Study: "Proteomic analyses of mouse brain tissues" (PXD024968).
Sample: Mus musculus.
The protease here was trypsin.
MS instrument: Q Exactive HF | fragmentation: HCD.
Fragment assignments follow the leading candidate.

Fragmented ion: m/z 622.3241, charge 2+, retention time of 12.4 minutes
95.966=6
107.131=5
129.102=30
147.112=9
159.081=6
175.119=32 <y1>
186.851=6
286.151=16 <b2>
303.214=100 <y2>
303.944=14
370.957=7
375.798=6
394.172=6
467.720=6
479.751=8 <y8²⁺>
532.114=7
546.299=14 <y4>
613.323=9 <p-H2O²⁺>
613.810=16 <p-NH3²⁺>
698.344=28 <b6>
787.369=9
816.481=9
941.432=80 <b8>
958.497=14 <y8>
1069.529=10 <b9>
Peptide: [+42.0106]-SRPLSDQDKR, 90%
Formula: C50H86N18O19 | Theoretical neutral mass: 1242.6317 Da | Share of listed intensity explained: 72% | From protein: Glycogen phosphorylase, muscle form (Pygm, Q9WUB3) | Taxon: Mus musculus